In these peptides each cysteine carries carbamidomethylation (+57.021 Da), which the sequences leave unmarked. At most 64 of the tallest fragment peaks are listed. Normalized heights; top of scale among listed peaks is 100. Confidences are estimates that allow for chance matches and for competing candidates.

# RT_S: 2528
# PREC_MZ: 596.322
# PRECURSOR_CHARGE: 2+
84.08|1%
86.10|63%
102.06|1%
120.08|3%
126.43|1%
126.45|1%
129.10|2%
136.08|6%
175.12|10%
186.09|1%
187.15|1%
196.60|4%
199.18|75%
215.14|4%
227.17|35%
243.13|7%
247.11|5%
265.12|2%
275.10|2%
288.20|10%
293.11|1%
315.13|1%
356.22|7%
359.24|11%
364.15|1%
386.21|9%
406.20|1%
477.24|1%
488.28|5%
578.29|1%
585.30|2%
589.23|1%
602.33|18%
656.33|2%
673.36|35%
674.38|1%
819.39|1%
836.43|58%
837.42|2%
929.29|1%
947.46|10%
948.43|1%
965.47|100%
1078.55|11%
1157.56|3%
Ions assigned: 175.12 (y1), 288.20 (y2), 359.24 (y3), 488.28 (y4), 602.33 (y5), 673.36 (y6), 836.43 (y7), 965.47 (y8), 1078.55 (y9), 227.17 (b2), 356.22 (b3), 585.30 (y5-NH3), 947.46 (y8-H2O), 199.18 (a2), 186.09 (int AN), 215.14 (int LE-CO), 243.13 (int LE), 265.12 (int EY-CO), 275.10 (int EY-H2O), 293.11 (int EY), 315.13 (int ANE), 364.15 (int EYA), 406.20 (int LEY), 477.24 (int LEYA), 86.10 (Imm-L/I), 102.06 (Imm-E), 136.08 (Imm-Y)
Leading candidate: LLEYANEAIR
Assignment confidence: very high
From protein: E3 ubiquitin-protein ligase listerin (SMACR_04659, A0A8S8ZRZ2); Species: Sordaria macrospora; Neutral mass: 1190.629 Da; Residues the ladder does not order: none

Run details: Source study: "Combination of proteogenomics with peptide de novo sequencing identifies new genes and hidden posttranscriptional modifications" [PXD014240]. Derived from Sordaria macrospora. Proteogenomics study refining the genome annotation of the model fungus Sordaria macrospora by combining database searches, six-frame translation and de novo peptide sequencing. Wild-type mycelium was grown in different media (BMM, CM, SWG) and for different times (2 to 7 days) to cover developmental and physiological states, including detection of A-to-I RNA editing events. The sample: strain: R19027 (wild type); genotype: wild type; genome: PRJNA391581; material: mycelium; time: 7 days; medium: BMM liquid medium; method: trypsin digestion, pH 8. Enzymatic digestion was performed using trypsin.